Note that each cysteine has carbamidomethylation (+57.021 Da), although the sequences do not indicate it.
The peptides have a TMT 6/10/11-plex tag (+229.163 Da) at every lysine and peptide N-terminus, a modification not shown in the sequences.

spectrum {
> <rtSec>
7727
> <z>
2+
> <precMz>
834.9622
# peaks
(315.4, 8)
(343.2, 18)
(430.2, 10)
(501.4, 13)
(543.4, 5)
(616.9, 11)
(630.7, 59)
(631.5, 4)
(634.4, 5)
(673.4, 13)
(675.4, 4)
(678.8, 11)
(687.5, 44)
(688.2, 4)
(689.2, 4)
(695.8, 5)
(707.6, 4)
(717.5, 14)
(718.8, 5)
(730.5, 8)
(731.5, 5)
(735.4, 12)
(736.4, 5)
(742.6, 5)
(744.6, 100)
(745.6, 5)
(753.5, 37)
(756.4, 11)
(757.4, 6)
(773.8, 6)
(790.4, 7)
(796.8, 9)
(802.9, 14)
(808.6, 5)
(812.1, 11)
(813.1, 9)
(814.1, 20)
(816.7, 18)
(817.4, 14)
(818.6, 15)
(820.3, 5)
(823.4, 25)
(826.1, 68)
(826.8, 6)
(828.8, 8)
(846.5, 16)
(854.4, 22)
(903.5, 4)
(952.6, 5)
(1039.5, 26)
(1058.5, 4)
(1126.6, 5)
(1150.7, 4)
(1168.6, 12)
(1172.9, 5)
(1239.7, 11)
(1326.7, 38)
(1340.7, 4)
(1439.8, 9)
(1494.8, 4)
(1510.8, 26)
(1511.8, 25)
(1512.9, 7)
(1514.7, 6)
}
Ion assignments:
952.6 y6
1039.5 y7
1168.6 y8
1239.7 y9
1326.7 y10
343.2 b1
430.2 b2
501.4 b3
717.5 b5
846.5 b6
903.5 b7
687.5 b9^2
744.6 b10^2
1150.7 y8-H2O
315.4 a1
826.1 precursor-H2O^2
First choice: LSAESEGKLNY (very strong, 99%)
Calculated mass: 1667.9136 Da
Mass error: -2.2 ppm
Backbone bonds with an ion: 9 of 10
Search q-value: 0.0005
Source protein: ATP-binding cassette, subfamily A (ABC1), member 8a (Abca8a, D3ZCF8)
Residues: 742-752
Measured neutral mass: 1667.910 Da

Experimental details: The sample is from Rattus norvegicus. The sample: strain: Han Wistar (RjHan:WI); time: 12 weeks on diet; diet: CDAA and CSAA animals mixed in one TMT plex. Digestion protease: trypsin. For these measurements the instrument was Orbitrap Fusion Lumos and fragmentation was done by CID. Fragment m/z values are accurate only to about 0.5.